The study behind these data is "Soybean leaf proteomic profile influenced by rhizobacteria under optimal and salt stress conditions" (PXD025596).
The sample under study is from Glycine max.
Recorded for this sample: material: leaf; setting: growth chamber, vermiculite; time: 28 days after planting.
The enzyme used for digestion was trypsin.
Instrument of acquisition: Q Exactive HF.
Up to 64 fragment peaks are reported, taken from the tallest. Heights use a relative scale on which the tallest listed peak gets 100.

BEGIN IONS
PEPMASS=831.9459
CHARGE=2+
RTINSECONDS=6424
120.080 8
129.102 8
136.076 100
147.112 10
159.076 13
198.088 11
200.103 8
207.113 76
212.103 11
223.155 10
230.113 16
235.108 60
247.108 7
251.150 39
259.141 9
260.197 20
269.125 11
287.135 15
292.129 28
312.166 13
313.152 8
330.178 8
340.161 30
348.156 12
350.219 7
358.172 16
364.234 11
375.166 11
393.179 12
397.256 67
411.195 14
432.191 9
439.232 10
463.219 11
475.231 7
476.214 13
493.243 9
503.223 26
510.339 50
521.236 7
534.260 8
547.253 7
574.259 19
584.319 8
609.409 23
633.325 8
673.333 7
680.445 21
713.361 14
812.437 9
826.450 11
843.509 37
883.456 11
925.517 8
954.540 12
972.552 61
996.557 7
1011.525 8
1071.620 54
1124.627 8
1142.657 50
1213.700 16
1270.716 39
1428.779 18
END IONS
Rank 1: YAGTGAAVEYAVLHLK [99%]
Chemical formula: C77H119N19O22 | Monoisotopic mass: 1661.8777 Da | Bond coverage: 14 of 15 | Measured neutral mass: 1661.877 Da
Fragment annotation: y1 +K at 147.112; y2 +L at 260.197; y3 +H at 397.256; y4 +L at 510.339; y5 +V at 609.409; y6 +A at 680.445; y7 +Y at 843.509; y8 +E at 972.552; y9 +V at 1071.620; y10 +A at 1142.657; y11 +A at 1213.700; y12 +G at 1270.716; y14 +GT at 1428.779; b2 +YA at 235.108; b3 +G at 292.129; b4 +T at 393.179; b6 +GA at 521.236; y1-18 at 129.102; y8-18 at 954.540; b4-18 at 375.166; b5-18 at 432.191; b6-18 at 503.223; b7-18 at 574.259; b8-18 at 673.333; a2 at 207.113; a6 at 493.243; GT internal at 159.076; GAA internal at 200.103; AGT-18 internal at 212.103; LH-28 internal at 223.155; AGT internal at 230.113; LH internal at 251.150; AGTG internal at 287.135; VLH internal at 350.219; LHL internal at 364.234; AVEY internal at 463.219; imm Y at 136.076